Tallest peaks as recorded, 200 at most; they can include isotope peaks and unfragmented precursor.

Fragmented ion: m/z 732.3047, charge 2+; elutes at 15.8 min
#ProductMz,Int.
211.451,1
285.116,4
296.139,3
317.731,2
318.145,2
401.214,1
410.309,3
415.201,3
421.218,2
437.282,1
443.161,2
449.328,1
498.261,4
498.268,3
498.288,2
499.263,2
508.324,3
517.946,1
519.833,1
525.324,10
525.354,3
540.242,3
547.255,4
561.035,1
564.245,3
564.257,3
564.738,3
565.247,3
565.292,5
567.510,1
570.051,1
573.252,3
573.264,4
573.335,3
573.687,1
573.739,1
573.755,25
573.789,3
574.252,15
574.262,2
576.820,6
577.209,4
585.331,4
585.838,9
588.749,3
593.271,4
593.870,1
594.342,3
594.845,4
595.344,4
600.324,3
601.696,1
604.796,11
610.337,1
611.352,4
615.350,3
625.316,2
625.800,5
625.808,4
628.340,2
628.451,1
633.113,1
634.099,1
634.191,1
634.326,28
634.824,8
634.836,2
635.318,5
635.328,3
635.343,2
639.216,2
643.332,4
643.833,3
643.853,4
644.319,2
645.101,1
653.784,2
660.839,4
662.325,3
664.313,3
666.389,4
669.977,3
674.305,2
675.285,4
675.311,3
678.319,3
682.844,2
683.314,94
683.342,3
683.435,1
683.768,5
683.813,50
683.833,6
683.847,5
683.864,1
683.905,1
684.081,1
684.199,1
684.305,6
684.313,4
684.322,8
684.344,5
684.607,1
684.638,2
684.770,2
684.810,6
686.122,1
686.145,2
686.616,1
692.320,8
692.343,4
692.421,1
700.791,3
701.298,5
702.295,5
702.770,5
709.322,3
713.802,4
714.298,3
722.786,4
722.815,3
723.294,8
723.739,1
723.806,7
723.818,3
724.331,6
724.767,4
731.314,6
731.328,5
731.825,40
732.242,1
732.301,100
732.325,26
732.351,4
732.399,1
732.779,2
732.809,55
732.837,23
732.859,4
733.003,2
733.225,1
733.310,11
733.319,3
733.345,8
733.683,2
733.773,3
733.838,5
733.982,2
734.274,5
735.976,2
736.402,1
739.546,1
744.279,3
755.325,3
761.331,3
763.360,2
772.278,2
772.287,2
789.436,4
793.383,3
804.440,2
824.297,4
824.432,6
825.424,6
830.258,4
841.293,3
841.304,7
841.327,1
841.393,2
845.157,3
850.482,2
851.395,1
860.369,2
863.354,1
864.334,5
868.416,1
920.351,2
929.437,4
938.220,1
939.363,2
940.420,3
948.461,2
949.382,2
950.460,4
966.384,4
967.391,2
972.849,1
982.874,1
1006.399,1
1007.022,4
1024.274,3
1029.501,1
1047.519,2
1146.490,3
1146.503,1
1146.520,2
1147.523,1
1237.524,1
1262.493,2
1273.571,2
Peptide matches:
1. RLS[+79.9663]PS[+79.9663]AS[+79.9663]PPRR (30%)
Precursor neutral mass: 1462.595 Da
Fragment annotation:
y4: 525.324
y5-H3PO4: 594.342
b6-H3PO4: 674.305
y5-NH3: 675.285
parent-H3PO4^2: 683.314
y5: 692.320
parent-H2O^2: 723.294
parent^2: 732.301
a6: 744.279
y6: 763.360
b6: 772.287
b7-H3PO4: 841.304
y8-H3PO4: 929.437

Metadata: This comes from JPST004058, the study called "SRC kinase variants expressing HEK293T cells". Sample organism: Homo sapiens. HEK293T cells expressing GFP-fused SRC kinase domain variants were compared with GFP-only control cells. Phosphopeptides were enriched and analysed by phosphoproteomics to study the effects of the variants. Sample conditions: strain: HEK293T; material: cell lysate; extract: TiO2 phosphopeptide enrichment; genotype: GFP only (control). The sample was digested using trypsin.